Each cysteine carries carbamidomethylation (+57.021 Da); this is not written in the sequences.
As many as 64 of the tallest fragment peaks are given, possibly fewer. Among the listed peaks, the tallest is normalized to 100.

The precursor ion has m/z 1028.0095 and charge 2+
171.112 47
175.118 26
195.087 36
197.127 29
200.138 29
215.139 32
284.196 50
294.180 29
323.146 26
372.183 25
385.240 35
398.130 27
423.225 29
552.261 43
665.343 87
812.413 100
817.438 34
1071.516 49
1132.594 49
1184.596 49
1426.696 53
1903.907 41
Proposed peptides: {"GLLTEDNGALCVFLEEFK": 0.99}
Molecular formula: C92H143N21O30S; Matched intensity: 68%; Bonds covered: 11 of 17; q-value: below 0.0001; From protein: Arginine--tRNA ligase (argS, Q9HUC8); Position in protein: 279-296; Taxon: Pseudomonas aeruginosa
Fragment matches: 812.413 y6; 665.343 y5; 1426.696 y12; 284.196 b3; 1071.516 y8; 1184.596 y9; 171.112 b2; 552.261 y4; 385.240 b4; 215.139 internal LT; 294.180 y2; 423.225 y3; 197.127 internal LT-H2O

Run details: The sample is from Pseudomonas aeruginosa PAO1. Experimental condition: material: cells; medium: M9 minimal medium; time: 16 h (mid-log phase). Enzyme used for proteolysis: trypsin. Measurements were performed with Q Exactive as the instrument.